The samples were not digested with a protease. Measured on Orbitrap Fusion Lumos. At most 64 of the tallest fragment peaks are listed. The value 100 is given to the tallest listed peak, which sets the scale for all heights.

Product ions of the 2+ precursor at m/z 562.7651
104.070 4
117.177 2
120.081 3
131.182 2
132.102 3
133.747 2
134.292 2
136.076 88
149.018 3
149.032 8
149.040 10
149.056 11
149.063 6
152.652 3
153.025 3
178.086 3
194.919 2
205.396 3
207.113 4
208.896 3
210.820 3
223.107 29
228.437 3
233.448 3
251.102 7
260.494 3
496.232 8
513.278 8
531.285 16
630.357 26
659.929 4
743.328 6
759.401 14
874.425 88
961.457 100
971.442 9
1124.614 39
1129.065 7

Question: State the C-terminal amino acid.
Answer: Leucine or isoleucine, written L/I.

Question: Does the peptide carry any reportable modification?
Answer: Modifications to report: none.

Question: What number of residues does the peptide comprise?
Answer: It has 9 residues.

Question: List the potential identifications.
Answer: YSDEVRNEL (99%)

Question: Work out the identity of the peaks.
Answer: {"y1": 132.102, "y4": 531.285, "y5": 630.357, "y6": 759.401, "y7": 874.425, "y8": 961.457, "b2": 251.102, "y4-H2O": 513.278, "a2": 223.107, "immonium Y": 136.076}

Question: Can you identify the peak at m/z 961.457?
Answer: Peak m/z 961.457 -> y8: the last 8 residues (SDEVRNEL), charge 1+.

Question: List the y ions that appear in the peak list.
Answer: y1, y4, y5, y6, y7 and y8.

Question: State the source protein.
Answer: Vesicle transport through interaction with t-SNAREs homolog 1A (VTI1A, Q96AJ9), residues 95 to 103.